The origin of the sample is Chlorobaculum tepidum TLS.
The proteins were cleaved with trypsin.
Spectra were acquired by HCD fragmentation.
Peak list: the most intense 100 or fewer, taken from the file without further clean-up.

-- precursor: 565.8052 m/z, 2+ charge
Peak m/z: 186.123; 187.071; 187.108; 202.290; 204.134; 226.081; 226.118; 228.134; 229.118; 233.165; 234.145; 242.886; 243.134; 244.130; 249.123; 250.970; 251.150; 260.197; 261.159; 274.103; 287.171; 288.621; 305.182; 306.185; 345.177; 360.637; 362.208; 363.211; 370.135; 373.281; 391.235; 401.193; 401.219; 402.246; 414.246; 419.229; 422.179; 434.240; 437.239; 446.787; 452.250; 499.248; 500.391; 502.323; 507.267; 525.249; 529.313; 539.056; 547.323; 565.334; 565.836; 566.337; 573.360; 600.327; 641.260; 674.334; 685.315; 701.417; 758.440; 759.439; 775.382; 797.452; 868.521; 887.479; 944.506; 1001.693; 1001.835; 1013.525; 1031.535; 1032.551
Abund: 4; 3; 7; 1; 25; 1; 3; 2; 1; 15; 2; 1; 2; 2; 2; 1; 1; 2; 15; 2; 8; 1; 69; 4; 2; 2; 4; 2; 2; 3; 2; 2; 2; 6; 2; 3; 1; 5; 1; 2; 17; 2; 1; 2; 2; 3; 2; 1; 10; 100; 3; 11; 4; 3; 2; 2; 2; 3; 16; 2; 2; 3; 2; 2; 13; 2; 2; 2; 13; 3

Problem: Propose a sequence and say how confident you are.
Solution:
- VSGEGGAAELLK - 0.99

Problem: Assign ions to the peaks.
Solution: 187.108 = b(2), 226.118 = b(3)-H2O, 244.130 = b(3), 260.197 = y(2), 274.103 = internal SGE, 373.281 = y(3), 502.323 = y(4), 507.267 = y(11)-H2O++, 573.360 = y(5), 701.417 = y(7), 758.440 = y(8), 759.439 = y(8) iso1, 887.479 = y(9), 944.506 = y(10), 1013.525 = y(11)-H2O, 1031.535 = y(11)

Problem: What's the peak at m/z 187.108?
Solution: m/z 187.108 is b(2): the first 2 residues (VS), charge 1+.

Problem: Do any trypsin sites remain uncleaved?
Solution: None present.

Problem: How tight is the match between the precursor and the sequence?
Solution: Since the calculated m/z is 565.8062, the error works out to -1.8 ppm.

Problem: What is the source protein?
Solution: Sigma-54-dependent transcriptional regulator (CT0108, Q8KG60), residues 690 to 701.